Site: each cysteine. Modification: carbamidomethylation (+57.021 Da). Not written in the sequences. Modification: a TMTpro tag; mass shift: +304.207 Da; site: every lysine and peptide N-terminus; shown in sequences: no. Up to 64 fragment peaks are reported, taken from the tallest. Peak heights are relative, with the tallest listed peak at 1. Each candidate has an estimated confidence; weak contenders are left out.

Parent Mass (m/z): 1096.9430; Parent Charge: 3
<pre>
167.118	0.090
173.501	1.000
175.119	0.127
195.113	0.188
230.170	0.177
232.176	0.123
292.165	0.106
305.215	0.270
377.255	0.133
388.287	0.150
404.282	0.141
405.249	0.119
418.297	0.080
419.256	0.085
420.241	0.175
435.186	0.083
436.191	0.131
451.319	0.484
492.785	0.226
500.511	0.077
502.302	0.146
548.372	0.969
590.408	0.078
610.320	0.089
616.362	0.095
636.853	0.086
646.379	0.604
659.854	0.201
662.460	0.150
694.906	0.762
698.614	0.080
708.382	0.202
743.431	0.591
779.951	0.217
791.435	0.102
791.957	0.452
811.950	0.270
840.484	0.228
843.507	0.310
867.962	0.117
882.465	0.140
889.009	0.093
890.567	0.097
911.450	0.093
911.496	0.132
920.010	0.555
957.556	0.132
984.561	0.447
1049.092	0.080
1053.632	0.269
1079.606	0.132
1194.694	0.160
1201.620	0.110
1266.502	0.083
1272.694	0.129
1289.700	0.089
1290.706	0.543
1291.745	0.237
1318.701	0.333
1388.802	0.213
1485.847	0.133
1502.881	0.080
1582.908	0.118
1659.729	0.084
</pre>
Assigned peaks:
694.906: y13(2+)
646.379: y12(2+)
743.431: y14(2+)
1290.706: a9
791.957: y15(2+)
984.561: y9
1318.701: b9
305.215: tag ion
1291.745: y12
840.484: y16(2+)
492.785: y9(2+)
1388.802: y13
708.382: b10(2+)
659.854: b9(2+)
1194.694: y11
502.302: internal PPPPL
1485.847: y14
175.119: y1
405.249: internal PPPL
1582.908: y15
1201.620: b8-H2O
292.165: internal PPP
889.009: y17(2+)
1289.700: b22-H2O(2+)
610.320: b8(2+)
Candidates:
* RVNQSENSVPPPPPPPPPLPPPPPNPIR - good, 90%
Chemical formula: C145[13C]7H239N39[15N]2O40; Monoisotopic mass: 3287.8104 Da; Mass error: -1.0 ppm; Explained intensity: 46%; Neutral mass: 3287.807 Da; Residues whose order the peaks leave open: R1-S8, P18-L19, P20-I27

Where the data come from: The sample was obtained from Rattus norvegicus. Experimental condition: material: whole brain. Proteolytic enzyme: trypsin. Fragmentation: HCD; instrument: Orbitrap Fusion.